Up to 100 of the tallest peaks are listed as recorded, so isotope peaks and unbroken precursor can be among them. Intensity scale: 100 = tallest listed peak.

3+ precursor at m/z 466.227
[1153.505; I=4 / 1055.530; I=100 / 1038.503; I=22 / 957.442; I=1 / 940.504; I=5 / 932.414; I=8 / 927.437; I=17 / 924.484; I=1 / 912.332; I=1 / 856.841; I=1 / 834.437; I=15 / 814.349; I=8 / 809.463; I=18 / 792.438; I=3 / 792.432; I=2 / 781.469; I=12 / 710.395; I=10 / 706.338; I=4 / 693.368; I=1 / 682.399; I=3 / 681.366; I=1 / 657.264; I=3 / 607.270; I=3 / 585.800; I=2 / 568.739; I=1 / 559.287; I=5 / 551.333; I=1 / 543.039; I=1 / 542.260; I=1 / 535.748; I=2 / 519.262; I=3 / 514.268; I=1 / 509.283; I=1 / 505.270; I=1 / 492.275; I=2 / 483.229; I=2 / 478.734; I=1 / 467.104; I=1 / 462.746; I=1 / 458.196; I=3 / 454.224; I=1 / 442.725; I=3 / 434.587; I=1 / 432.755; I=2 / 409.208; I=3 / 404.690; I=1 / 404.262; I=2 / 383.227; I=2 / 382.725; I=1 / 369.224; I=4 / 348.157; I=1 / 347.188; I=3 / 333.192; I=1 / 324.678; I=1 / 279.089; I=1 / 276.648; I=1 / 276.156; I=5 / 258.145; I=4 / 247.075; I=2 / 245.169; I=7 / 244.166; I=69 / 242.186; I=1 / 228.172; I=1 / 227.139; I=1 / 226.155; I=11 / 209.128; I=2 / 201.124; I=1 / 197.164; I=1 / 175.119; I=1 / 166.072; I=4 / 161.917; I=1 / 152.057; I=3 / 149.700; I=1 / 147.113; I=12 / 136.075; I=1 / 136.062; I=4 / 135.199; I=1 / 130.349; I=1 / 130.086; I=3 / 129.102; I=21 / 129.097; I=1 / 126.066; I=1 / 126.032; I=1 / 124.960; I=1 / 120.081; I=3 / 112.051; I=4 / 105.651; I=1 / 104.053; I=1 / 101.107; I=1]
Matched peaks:
- y1, 147.113
- y2, 244.166
- b2, 242.186
- b6++, 404.690
- b7++, 454.224
- b9, 1153.505
- y1-H2O, 129.102
- y1-NH3, 130.086
- y2-H2O, 226.155
- y2-NH3, 227.139
- y10-H3PO4++, 585.800
- b6-H3PO4, 710.395
- b7-H3PO4, 809.463
- b8-H3PO4, 940.504
- b9-H3PO4, 1055.530
- b9-NH3++, 568.739
- a1, 101.107
- int MD, 247.075
- imm M, 104.053
- y2 iso1, 245.169
Proposed peptide: KIS[Phospho]RNEVMDPK (almost certain)
Mods: phosphorylation on S3; Elemental formula: C55H98N17O21PS; Precursor neutral mass: 1395.659 Da

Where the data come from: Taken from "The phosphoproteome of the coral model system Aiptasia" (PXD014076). Biological source: Exaiptasia diaphana. Experimental condition: material: whole anemones; extract: TiO2 phosphopeptide enrichment after high pH fractionation. The enzyme used for digestion was trypsin. Note that fragments of known charge are reported as if singly charged.